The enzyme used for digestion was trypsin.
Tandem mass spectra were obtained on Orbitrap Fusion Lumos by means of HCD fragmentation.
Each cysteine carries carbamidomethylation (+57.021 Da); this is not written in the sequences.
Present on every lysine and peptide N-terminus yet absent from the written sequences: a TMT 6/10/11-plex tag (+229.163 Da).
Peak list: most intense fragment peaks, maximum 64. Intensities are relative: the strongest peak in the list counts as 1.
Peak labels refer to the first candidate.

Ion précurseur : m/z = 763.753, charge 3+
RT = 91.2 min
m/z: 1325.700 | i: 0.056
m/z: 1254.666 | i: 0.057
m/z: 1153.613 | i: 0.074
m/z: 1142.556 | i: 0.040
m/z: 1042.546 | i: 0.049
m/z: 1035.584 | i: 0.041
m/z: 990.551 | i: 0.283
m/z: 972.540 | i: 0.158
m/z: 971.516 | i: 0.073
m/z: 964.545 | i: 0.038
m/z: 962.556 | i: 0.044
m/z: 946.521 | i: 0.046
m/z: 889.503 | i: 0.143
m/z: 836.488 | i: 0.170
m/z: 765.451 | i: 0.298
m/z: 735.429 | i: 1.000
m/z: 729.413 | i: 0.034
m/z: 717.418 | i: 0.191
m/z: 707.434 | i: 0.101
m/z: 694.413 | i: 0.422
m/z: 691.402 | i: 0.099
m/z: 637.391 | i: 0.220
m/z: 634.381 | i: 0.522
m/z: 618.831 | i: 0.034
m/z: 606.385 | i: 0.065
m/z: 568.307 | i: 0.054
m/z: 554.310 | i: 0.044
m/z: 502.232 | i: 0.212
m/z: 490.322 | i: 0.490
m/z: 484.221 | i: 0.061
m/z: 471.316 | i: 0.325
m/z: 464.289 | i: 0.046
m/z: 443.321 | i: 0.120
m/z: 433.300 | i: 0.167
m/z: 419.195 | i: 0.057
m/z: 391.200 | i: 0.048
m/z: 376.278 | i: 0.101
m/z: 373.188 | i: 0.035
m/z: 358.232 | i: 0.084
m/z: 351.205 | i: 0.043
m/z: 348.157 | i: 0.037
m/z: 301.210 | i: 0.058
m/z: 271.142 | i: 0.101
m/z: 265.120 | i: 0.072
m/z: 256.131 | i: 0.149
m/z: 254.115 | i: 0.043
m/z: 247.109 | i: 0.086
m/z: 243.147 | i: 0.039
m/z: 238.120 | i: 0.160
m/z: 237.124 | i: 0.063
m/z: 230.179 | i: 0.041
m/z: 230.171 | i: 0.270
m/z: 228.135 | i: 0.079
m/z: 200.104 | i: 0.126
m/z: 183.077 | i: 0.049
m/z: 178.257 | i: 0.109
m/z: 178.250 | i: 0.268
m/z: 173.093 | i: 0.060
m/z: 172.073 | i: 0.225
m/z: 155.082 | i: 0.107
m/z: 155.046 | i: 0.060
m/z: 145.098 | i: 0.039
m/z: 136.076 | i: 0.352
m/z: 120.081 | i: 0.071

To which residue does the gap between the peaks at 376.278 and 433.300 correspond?
The separation is 57.022, consistent with glycine (G) at residue mass 57.021.

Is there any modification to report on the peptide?
Negative.

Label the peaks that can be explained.
376.28 is y1 +K | 433.30 is y2 +G | 490.32 is y3 +G | 637.39 is y4 +F | 694.41 is y5 +G | 765.45 is y6 +A | 836.49 is y7 +A | 964.55 is y8 +Q | 1035.58 is y9 +A | 301.21 is b1 +A | 358.23 is b2 +G | 471.32 is b3 +I | 634.38 is b4 +Y | 735.43 is b5 +T | 889.50 is b7 +PG | 990.55 is b8 +T | 1153.61 is b9 +Y | 1254.67 is b10 +T | 1325.70 is b11 +A | 717.42 is b5-H2O | 972.54 is b8-H2O | 443.32 is a3 | 606.39 is a4 | 707.43 is a5 | 962.56 is a8 | 145.10 is int(TA-CO) | 155.08 is int(PG) | 173.09 is int(TA) | 200.10 is int(AQ) | 237.12 is int(YT-CO) | 238.12 is int(TPG-H2O) | 247.11 is int(YT-H2O) | 256.13 is int(TPG) | 265.12 is int(YT) | 271.14 is int(AQA) | 419.20 is int(YTPG) | 120.08 is F immonium | 136.08 is Y immonium | 230.17 is tag ion

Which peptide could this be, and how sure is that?
AGIYTPGTYTAQAAGFGGK
Reliability: very high

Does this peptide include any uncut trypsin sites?
No, none.